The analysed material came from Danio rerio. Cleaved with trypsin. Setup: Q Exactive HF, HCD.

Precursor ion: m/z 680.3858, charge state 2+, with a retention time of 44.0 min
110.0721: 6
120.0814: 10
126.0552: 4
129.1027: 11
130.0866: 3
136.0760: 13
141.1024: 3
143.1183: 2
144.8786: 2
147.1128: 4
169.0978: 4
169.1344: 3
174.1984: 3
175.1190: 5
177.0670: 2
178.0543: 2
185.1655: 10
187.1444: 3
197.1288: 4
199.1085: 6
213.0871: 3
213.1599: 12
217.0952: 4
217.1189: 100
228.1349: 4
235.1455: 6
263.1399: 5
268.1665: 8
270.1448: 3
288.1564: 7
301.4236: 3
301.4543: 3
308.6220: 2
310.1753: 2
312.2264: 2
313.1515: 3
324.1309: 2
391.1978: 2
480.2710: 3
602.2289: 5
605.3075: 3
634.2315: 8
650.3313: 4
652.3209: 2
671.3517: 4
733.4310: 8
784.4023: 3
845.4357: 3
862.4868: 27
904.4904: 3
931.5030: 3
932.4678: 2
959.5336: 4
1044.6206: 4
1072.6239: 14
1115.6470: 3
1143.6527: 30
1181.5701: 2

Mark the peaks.
110.0721 = imm(H), 141.1024 = int. AP-CO, 169.0978 = int. AP, 185.1655 = a2, 199.1085 = y2-H2O, 213.1599 = b2, 217.1189 = y2, 228.1349 = int. VQ, 270.1448 = y3-H2O, 288.1564 = y3, 312.2264 = b3, 324.1309 = int. GHE, 480.2710 = b9^2, 733.4310 = b7, 862.4868 = b8, 959.5336 = b9, 1044.6206 = a10, 1072.6239 = b10, 1143.6527 = b11

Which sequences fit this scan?
- VLVQVGHEPLAPT, 99%